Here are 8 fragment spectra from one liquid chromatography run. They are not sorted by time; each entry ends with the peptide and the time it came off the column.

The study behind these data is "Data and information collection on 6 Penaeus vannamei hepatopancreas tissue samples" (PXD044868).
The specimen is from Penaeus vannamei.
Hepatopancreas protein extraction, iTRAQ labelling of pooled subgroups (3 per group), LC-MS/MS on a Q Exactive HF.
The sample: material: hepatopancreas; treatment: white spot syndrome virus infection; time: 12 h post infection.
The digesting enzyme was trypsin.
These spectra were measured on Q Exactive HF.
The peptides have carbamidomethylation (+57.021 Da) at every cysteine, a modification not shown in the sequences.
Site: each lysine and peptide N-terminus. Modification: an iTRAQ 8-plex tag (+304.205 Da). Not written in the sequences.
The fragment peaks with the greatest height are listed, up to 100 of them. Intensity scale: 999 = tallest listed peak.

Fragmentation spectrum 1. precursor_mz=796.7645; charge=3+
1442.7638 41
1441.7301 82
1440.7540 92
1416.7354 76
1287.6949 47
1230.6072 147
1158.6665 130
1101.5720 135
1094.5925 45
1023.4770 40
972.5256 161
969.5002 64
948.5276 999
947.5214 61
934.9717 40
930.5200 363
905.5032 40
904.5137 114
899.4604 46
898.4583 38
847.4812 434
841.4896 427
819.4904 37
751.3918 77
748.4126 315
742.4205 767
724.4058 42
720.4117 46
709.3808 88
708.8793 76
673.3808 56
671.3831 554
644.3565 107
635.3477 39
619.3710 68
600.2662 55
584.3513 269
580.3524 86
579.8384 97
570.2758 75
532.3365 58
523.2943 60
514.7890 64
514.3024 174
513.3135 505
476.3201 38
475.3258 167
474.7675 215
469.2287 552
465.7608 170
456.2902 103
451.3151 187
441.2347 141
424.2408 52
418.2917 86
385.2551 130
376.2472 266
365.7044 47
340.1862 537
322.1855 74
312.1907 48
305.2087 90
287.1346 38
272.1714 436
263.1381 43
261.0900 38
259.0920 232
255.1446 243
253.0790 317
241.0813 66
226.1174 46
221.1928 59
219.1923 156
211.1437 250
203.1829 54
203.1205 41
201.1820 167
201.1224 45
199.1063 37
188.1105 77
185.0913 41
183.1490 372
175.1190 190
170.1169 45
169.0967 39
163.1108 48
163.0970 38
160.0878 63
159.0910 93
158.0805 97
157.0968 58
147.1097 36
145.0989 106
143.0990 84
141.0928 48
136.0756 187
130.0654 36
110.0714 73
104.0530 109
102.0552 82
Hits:
#1 AVGSEVTPIEEMVASAGALPR [99%]
Peak labels:
* 175.1190 = y1
* 272.1714 = y2
* 385.2551 = y3
* 456.2902 = y4
* 513.3135 = y5
* 584.3513 = y6
* 671.3831 = y7
* 742.4205 = y8
* 841.4896 = y9
* 972.5256 = y10
* 1101.5720 = y11
* 1230.6072 = y12
* 1440.7540 = y14
* 376.2472 = b1
* 532.3365 = b3
* 619.3710 = b4
* 748.4126 = b5
* 847.4812 = b6
* 948.5276 = b7
* 1158.6665 = b9
* 1287.6949 = b10
* 1416.7354 = b11
* 255.1446 = y2-NH3
* 724.4058 = y8-H2O
* 930.5200 = b7-H2O
* 819.4904 = a6
* 157.0968 = internal VG
* 183.1490 = internal PI-CO
* 199.1063 = internal TP
* 201.1224 = internal VT
* 211.1437 = internal PI
* 241.0813 = internal EE-H2O
* 259.0920 = internal EE
* 261.0900 = internal EM
* 287.1346 = internal ASAG
* 312.1907 = internal TPI
* 340.1862 = internal PIE
* 441.2347 = internal TPIE
* 469.2287 = internal PIEE
* 600.2662 = internal PIEEM
* 102.0552 = E immonium
* 104.0530 = M immonium
Eluted at 55.7 min

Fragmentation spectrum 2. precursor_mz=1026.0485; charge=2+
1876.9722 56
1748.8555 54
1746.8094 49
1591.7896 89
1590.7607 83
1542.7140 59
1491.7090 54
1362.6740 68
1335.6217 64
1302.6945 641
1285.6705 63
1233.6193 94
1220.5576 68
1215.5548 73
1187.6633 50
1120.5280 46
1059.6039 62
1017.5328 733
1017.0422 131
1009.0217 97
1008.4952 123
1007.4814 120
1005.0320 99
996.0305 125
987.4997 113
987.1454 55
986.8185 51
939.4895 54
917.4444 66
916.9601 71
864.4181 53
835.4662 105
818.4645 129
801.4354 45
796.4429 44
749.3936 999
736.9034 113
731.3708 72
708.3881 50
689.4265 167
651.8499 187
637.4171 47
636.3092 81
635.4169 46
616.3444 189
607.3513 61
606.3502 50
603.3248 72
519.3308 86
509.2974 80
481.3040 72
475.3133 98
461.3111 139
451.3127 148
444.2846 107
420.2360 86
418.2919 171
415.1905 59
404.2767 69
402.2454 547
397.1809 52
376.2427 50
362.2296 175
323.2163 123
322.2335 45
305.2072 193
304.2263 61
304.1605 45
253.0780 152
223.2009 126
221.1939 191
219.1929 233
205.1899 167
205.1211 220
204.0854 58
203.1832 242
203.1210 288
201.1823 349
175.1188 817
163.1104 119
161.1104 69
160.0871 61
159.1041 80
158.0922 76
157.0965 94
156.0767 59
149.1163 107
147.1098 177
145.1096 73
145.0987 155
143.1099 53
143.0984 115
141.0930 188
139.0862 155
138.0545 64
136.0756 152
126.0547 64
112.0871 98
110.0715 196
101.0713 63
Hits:
#1 RVEELQQDLGFQER [99%]
Peak labels:
* 175.1188 = y1
* 304.1605 = y2
* 636.3092 = y5
* 749.3936 = y6
* 864.4181 = y7
* 1120.5280 = y9
* 1233.6193 = y10
* 1362.6740 = y11
* 1491.7090 = y12
* 1590.7607 = y13
* 461.3111 = b1
* 689.4265 = b3
* 818.4645 = b4
* 1059.6039 = b6
* 1187.6633 = b7
* 1302.6945 = b8
* 651.8499 = b8²⁺
* 708.3881 = b9²⁺
* 736.9034 = b10²⁺
* 1876.9722 = b13
* 158.0922 = y1-NH3
* 415.1905 = y3-NH3
* 801.4354 = b4-NH3
* 1285.6705 = b8-NH3
* 1017.0422 = precursor-H2O²⁺
* 1017.5328 = precursor-NH3²⁺
* 101.0713 = Q immonium
* 112.0871 = R-NH3 immonium
Eluted at 41.5 min

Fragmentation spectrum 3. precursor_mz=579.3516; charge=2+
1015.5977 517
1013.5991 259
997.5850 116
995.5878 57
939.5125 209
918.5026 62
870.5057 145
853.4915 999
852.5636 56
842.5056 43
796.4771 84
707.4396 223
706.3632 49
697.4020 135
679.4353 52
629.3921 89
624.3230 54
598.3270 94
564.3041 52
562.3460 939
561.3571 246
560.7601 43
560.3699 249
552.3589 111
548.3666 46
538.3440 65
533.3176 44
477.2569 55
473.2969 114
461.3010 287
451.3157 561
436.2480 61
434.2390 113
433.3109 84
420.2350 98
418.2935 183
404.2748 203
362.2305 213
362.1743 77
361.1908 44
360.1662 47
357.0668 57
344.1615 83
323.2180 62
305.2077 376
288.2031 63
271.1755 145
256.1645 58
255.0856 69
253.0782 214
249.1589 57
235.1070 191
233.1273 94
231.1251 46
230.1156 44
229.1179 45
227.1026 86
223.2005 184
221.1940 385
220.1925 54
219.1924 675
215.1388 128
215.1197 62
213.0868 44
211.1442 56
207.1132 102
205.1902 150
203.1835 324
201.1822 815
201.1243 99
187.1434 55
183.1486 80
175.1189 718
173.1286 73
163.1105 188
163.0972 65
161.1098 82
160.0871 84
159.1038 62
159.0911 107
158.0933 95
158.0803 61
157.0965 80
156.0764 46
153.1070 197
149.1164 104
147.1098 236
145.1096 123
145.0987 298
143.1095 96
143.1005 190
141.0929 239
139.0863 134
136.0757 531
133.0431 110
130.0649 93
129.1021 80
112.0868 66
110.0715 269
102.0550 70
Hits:
#1 GVVFYLR [98%]
Peak labels:
* 175.1189 = y1
* 288.2031 = y2
* 598.3270 = y4
* 697.4020 = y5
* 796.4771 = y6
* 362.2305 = b1
* 461.3010 = b2
* 560.3699 = b3
* 707.4396 = b4
* 870.5057 = b5
* 158.0933 = y1-NH3
* 271.1755 = y2-NH3
* 434.2390 = y3-NH3
* 433.3109 = a2
* 842.5056 = a5
* 112.0868 = R-NH3 immonium
* 136.0757 = Y immonium
Eluted at 44.8 min

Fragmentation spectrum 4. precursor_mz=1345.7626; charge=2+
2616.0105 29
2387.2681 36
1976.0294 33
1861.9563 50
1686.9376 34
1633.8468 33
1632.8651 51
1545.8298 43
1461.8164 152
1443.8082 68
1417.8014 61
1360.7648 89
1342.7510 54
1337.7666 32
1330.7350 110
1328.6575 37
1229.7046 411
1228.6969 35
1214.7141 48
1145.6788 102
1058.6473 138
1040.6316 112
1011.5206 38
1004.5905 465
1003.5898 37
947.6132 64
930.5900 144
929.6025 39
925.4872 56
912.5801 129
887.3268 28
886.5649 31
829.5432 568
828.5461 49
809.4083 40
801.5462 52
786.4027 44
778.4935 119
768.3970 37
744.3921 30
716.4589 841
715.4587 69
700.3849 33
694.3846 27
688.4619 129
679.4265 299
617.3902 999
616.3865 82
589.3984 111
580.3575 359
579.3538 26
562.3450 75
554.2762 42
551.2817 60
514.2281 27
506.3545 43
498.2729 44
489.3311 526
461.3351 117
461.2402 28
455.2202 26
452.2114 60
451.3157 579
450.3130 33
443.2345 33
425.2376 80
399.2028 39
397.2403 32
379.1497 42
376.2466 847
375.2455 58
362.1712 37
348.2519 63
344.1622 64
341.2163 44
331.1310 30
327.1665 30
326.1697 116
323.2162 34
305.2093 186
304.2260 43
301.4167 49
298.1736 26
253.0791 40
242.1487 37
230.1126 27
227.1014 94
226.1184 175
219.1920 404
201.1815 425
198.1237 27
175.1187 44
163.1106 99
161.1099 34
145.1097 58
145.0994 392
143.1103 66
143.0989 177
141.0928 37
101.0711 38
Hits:
#1 ALQVITQSSQTPQPEVVEK [99%]
Peak labels:
* 451.3157 = y1
* 580.3575 = y2
* 679.4265 = y3
* 778.4935 = y4
* 1004.5905 = y6
* 1229.7046 = y8
* 1330.7350 = y9
* 1545.8298 = y11
* 1632.8651 = y12
* 1861.9563 = y14
* 376.2466 = b1
* 489.3311 = b2
* 617.3902 = b3
* 716.4589 = b4
* 829.5432 = b5
* 930.5900 = b6
* 1058.6473 = b7
* 1145.6788 = b8
* 1360.7648 = b10
* 1461.8164 = b11
* 1686.9376 = b13
* 562.3450 = y2-H2O
* 912.5801 = b6-H2O
* 1040.6316 = b7-H2O
* 1342.7510 = b10-H2O
* 1443.8082 = b11-H2O
* 348.2519 = a1
* 461.3351 = a2
* 589.3984 = a3
* 688.4619 = a4
* 801.5462 = a5
* 198.1237 = internal PQ-CO
* 226.1184 = internal PQ
* 227.1014 = internal PE
* 230.1126 = internal TQ
* 242.1487 = internal LQ
* 326.1697 = internal PEV
* 327.1665 = internal QTP
* 341.2163 = internal LQV
* 425.2376 = internal PEVV
* 452.2114 = internal PQPE
* 455.2202 = internal QTPQ
* 551.2817 = internal PQPEV
* 554.2762 = internal PEVVE
* 101.0711 = Q immonium
* 305.2093 = tag ion
Eluted at 43.2 min

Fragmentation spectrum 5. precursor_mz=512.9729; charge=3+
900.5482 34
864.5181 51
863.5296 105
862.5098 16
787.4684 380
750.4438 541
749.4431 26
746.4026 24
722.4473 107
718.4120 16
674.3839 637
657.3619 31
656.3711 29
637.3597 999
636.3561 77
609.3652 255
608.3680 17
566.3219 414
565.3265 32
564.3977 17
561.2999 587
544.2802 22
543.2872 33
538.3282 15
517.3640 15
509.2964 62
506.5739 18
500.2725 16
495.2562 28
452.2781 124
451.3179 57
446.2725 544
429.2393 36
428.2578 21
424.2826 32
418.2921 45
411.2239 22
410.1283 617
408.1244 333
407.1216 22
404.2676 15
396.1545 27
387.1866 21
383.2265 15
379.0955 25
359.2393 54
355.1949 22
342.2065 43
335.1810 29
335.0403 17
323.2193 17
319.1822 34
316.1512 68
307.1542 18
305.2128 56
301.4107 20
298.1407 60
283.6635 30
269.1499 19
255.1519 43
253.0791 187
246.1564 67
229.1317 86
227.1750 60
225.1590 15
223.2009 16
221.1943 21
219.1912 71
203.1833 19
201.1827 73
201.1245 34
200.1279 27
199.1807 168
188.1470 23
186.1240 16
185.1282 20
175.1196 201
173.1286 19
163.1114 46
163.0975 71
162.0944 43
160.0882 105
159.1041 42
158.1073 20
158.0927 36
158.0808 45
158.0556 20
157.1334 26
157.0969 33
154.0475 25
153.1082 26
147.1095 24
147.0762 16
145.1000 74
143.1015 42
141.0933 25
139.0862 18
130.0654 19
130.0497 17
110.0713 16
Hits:
#1 FGGAIIIDSIAR [99%]
Peak labels:
* 175.1196 = y1
* 246.1564 = y2
* 359.2393 = y3
* 446.2725 = y4
* 561.2999 = y5
* 674.3839 = y6
* 787.4684 = y7
* 900.5482 = y8
* 452.2781 = b1
* 509.2964 = b2
* 566.3219 = b3
* 637.3597 = b4
* 750.4438 = b5
* 863.5296 = b6
* 158.0927 = y1-NH3
* 229.1317 = y2-NH3
* 428.2578 = y4-H2O
* 429.2393 = y4-NH3
* 543.2872 = y5-H2O
* 544.2802 = y5-NH3
* 656.3711 = y6-H2O
* 657.3619 = y6-NH3
* 424.2826 = a1
* 538.3282 = a3
* 609.3652 = a4
* 722.4473 = a5
* 157.1334 = internal AI-CO
* 173.1286 = internal SI-CO
* 185.1282 = internal AI
* 199.1807 = internal II-CO
* 201.1245 = internal SI
* 227.1750 = internal II
* 298.1407 = internal IDS-H2O
* 316.1512 = internal IDS
* 387.1866 = internal DSIA
* 305.2128 = tag ion
Eluted at 54.2 min

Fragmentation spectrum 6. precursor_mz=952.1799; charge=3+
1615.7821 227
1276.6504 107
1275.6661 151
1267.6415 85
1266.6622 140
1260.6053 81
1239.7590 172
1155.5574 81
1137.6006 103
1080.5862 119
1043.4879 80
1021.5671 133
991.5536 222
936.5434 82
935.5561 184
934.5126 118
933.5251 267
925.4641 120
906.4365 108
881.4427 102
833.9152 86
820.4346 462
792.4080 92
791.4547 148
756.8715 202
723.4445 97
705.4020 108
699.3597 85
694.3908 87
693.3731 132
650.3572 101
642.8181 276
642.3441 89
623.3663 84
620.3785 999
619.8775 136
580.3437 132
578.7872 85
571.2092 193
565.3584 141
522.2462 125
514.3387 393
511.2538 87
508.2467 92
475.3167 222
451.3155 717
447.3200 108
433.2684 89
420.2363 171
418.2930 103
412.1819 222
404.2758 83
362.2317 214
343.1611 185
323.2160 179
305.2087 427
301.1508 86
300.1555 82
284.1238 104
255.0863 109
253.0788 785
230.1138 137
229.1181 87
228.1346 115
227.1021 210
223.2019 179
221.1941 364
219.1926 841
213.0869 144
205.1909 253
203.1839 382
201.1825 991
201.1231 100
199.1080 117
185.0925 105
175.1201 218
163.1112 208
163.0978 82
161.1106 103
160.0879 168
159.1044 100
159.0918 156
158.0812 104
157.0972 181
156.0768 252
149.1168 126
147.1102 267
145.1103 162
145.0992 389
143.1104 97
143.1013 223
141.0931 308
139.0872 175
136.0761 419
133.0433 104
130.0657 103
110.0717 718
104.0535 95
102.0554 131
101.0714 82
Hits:
#1 GITEDIFGEFSDPDSGKK [99%]
Peak labels:
* 451.3155 = y1
* 514.3387 = y4²⁺
* 1239.7590 = y6
* 620.3785 = y6²⁺
* 362.2317 = b1
* 475.3167 = b2
* 705.4020 = b4
* 820.4346 = b5
* 933.5251 = b6
* 1080.5862 = b7
* 1137.6006 = b8
* 1266.6622 = b9
* 1615.7821 = b12
* 447.3200 = a2
* 102.0554 = E immonium
Eluted at 49.1 min

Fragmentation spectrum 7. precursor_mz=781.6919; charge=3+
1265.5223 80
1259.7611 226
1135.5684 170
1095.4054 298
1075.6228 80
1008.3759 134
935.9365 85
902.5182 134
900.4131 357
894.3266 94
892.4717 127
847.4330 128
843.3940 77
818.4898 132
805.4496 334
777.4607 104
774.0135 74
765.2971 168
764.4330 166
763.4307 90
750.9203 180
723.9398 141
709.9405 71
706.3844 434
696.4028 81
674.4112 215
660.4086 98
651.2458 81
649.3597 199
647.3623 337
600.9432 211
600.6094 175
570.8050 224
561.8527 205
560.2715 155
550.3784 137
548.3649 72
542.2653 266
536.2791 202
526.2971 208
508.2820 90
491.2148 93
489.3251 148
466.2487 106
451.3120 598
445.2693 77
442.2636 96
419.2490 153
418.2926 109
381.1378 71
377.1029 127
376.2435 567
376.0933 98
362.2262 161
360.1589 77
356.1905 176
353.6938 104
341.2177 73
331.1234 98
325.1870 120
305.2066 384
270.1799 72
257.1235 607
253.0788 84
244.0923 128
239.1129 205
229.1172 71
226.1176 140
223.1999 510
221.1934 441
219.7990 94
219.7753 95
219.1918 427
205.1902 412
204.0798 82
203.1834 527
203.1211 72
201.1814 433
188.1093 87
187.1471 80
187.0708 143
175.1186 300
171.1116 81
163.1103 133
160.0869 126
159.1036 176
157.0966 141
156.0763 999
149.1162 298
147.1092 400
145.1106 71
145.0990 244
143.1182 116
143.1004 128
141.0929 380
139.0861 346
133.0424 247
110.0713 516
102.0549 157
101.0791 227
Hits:
#1 ACLGVSGEGLSNENCNSDR [99%]
Peak labels:
* 175.1186 = y1
* 491.2148 = y4
* 651.2458 = y5
* 765.2971 = y6
* 894.3266 = y7
* 1008.3759 = y8
* 1095.4054 = y9
* 1265.5223 = y11
* 376.2435 = b1
* 536.2791 = b2
* 649.3597 = b3
* 706.3844 = b4
* 805.4496 = b5
* 892.4717 = b6
* 1135.5684 = b9
* 508.2820 = a2
* 102.0549 = E immonium
* 133.0424 = C(cam) immonium
Eluted at 30.9 min

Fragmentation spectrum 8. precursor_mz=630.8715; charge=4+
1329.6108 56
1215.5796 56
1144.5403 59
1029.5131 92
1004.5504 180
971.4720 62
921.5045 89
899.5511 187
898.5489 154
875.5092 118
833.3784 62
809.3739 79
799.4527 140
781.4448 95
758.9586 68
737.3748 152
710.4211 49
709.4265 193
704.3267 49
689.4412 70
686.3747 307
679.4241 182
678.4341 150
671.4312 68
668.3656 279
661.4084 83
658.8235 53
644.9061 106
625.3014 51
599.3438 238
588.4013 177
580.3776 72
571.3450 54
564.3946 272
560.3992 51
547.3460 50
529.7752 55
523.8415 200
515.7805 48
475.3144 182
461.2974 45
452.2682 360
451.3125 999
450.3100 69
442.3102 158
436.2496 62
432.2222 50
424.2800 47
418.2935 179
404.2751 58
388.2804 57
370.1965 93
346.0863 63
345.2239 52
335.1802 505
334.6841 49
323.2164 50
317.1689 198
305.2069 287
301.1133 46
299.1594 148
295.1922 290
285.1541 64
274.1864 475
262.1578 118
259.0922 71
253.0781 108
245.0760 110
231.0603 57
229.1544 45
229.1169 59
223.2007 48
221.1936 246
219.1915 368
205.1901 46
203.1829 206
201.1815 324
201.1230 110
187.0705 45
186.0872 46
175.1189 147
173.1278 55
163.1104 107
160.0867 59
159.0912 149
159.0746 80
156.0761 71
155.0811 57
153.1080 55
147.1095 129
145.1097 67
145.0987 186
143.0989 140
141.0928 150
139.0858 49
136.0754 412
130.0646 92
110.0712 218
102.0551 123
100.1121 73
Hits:
#1 LGITADEVEELYKK [99%]
Peak labels:
* 451.3125 = y1
* 442.3102 = y2²⁺
* 523.8415 = y3²⁺
* 580.3776 = y4²⁺
* 644.9061 = y5²⁺
* 709.4265 = y6²⁺
* 758.9586 = y7²⁺
* 418.2935 = b1
* 475.3144 = b2
* 588.4013 = b3
* 689.4412 = b4
* 875.5092 = b6
* 1004.5504 = b7
* 671.4312 = b4-H2O
* 560.3992 = a3
* 102.0551 = E immonium
* 136.0754 = Y immonium
Eluted at 48.6 min